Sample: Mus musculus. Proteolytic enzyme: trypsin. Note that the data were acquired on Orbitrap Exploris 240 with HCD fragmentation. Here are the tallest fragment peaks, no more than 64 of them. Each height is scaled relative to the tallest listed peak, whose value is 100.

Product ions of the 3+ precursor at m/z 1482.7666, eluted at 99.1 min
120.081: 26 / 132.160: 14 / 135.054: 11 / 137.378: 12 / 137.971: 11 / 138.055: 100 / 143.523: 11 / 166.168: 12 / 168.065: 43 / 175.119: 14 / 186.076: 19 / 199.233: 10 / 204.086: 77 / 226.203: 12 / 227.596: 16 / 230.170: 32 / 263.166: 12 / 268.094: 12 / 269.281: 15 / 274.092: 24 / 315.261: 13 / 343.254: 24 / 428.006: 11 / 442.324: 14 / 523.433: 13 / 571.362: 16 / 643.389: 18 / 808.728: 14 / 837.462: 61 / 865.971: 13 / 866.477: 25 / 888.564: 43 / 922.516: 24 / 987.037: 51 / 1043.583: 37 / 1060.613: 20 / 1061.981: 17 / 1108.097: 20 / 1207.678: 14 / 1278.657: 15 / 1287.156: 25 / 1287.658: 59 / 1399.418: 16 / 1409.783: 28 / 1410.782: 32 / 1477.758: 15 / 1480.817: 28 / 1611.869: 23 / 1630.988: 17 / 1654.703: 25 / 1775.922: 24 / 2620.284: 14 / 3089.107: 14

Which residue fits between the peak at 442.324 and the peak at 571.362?
The gap comes to 129.038. The residue that fits is glutamate (E), residue mass 129.043.

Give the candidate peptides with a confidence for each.
[TMT6plex]-LVEEVK[TMT6plex]ELC[Carbamidomethyl]DGLELENEDVYMATTFGDFIQLLVR
Assignment confidence: secure, 99%

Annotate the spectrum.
{"imm F": 120.081, "y1": 175.119, "whole tag": 230.170, "a1": 315.261, "b1": 343.254, "b2": 442.324, "b3": 571.362, "b7++": 643.389, "b10++": 837.462, "b11++": 865.971, "b11++ M+1": 866.477, "y7": 888.564, "b12++": 922.516, "b13++": 987.037, "b14++": 1043.583, "y9": 1060.613, "b15++": 1108.097, "y10": 1207.678, "b18-NH3++": 1278.657, "b18++": 1287.156, "b18++ M+1": 1287.658, "y12": 1409.783, "y12 M+1": 1410.782, "y13": 1480.817, "y14": 1611.869}